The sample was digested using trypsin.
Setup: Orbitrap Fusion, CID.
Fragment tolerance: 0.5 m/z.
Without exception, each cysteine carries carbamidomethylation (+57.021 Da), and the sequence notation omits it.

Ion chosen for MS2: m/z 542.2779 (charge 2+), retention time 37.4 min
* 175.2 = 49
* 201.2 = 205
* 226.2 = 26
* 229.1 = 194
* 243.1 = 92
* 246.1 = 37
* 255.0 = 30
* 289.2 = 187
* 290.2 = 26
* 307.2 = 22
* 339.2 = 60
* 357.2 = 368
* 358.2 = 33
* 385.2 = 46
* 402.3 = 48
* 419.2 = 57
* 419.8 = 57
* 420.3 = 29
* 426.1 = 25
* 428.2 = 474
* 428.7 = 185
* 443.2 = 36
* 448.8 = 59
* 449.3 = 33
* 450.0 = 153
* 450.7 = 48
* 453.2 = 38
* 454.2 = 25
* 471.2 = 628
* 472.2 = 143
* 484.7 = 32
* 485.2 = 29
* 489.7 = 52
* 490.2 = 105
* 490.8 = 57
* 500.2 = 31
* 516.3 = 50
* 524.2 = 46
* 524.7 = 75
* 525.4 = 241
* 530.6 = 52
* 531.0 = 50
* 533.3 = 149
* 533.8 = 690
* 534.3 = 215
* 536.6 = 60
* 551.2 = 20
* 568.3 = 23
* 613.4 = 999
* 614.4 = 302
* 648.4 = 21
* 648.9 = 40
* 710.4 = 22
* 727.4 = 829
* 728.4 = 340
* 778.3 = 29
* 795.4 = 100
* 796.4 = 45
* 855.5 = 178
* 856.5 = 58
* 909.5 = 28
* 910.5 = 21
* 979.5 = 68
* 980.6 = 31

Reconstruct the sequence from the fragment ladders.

With m/z 542.2779 and charge 2+, the precursor has a neutral mass of 1082.541 Da.

Series: y; read from: C-terminus; start: water plus a proton (19.018):
y1 175.2: +156.2 = R
y2 289.2: +114.0 = N
y3 402.3: +113.1 = L/I
y4 516.3: +114.0 = N
y5 613.4: +97.1 = P
y6 727.4: +114.0 = N
y7 855.5: +128.1 = K/Q
Last y -> MH+ (whole peptide): 228.0 = a gap consistent with D + L/I, or E + V, or M + P, or N + N

Start at 1.007 (a proton) and follow the b series from the N-terminus:
b2 229.1: +228.1 = a gap consistent with D + L/I, or E + V, or M + P, or N + N
b3 357.2: +128.1 = K/Q
b4 471.2: +114.0 = N
b5 568.3: +97.1 = P
b7 795.4: +227.1 = a gap consistent with A + R, or K/Q + V, or L/I + N
b8 909.5: +114.1 = N
Subtract the last b ion from the whole peptide (MH+, less water): 156.0 = R

Sequence with mass gaps: {228.1}(K/Q)NPNLNR. Leu and Ile weigh the same, so both are written L.

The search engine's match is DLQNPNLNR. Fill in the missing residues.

The gap of 228.1 is DL, calculated 228.111.
Peptide mass: 1082.547 Da (calculated).

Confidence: near certain, 99%
Matched peaks: 175.2 y1+, 201.2 a2+, 229.1 b2+, 289.2 y2+, 307.2 y5++, 339.2 b3-H2O+, 357.2 b3+, 358.2 b3+ isotope, 385.2 y3-NH3+, 402.3 y3+, 428.2 y7++, 443.2 a4+, 453.2 b4-H2O+, 471.2 b4+, 472.2 b4+ isotope, 516.3 y4+, 533.3 prec-H2O++, 551.2 b5-NH3+, 568.3 b5+, 613.4 y5+, 614.4 y5+ isotope, 710.4 y6-NH3+, 727.4 y6+, 728.4 y6+ isotope, 795.4 b7+, 796.4 b7+ isotope, 855.5 y7+, 856.5 y7+ isotope, 909.5 b8+